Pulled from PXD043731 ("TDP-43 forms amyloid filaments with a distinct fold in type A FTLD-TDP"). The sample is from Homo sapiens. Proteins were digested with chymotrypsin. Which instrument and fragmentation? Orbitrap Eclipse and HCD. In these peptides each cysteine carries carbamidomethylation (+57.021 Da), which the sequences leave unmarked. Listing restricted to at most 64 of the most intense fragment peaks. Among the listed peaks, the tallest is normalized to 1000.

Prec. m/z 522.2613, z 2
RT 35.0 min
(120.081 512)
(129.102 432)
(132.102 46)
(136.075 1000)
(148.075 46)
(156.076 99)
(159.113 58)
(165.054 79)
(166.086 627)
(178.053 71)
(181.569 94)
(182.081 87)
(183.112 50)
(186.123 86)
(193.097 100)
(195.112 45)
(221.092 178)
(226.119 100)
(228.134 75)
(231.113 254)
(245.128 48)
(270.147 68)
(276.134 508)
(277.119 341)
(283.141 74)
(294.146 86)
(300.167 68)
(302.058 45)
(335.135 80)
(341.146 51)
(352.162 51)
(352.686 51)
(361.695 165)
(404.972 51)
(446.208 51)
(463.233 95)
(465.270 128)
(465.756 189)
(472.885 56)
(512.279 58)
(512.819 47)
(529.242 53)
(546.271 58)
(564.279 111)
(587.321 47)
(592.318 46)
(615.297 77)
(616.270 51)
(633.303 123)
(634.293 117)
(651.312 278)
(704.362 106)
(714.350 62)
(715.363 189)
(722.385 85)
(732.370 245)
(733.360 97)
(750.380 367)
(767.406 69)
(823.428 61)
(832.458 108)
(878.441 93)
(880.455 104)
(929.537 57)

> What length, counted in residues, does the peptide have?
9 amino acid residues.

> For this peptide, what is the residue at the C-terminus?
That is phenylalanine (F).

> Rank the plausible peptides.
YGNKTSVQF
Confidence: 0.99

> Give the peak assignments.
136.08 -> immonium Y | 166.09 -> y1 | 120.08 -> immonium F | 276.13 -> y2-H2O | 750.38 -> b7 | 277.12 -> y2-NH3 | 651.31 -> b6 | 732.37 -> b7-H2O | 221.09 -> b2 | 633.30 -> b6-H2O | 634.29 -> b6-NH3 | 564.28 -> b5 | 880.46 -> y8 | 193.10 -> a2 | 733.36 -> b7-NH3 | 463.23 -> b4 | 878.44 -> b8 | 294.15 -> y2 | 722.39 -> a7 | 335.14 -> b3 | 228.13 -> internal VQ | 300.17 -> internal GNK | 823.43 -> y7 | 546.27 -> b5-H2O | 446.21 -> b4-NH3 | 148.08 -> y1-H2O

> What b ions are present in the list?
b2, b3, b4, b5, b6, b7 and b8.

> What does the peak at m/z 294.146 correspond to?
m/z 294.146, ion y2, the last 2 residues (QF), charge 1+.

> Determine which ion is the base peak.
m/z 136.075 is identified as immonium Y, representing the immonium ion of tyrosine.